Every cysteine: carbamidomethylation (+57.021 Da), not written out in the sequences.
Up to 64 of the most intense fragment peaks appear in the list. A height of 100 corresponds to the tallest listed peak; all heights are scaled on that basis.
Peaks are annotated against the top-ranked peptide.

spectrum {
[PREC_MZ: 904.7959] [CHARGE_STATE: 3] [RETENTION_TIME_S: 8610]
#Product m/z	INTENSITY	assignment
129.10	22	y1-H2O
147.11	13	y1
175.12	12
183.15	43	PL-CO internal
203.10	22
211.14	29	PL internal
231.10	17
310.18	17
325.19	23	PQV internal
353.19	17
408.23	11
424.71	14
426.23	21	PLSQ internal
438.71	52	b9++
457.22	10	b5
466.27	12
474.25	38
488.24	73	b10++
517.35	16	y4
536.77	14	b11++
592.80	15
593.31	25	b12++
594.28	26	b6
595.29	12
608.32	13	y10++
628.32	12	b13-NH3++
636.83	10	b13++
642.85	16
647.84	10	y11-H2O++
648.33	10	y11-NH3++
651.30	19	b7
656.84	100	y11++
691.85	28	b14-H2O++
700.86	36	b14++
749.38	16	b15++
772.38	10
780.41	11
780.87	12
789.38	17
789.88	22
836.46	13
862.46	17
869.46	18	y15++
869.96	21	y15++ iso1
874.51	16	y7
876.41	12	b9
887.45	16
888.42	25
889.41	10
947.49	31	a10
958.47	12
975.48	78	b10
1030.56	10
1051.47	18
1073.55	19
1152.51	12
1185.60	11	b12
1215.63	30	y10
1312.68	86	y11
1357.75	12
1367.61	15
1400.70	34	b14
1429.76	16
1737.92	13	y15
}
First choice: GRGGEHGPQVPLSQPPEDELDRLTK, secure, 99%
Modified residues: none
Monoisotopic mass: 2711.3627 Da
Error: +1.2 ppm
Intensity explained: 67%
Protein match: Thyroid receptor-interacting protein 6 (TRIP6, Q15654)
Precursor neutral mass: 2711.366 Da

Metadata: The sample under study is from Homo sapiens. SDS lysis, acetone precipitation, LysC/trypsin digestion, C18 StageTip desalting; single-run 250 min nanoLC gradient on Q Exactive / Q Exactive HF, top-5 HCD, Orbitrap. Experimental condition: material: cell line; strain: PEO1. Digestion of the proteins employed trypsin. The method of fragmentation was HCD.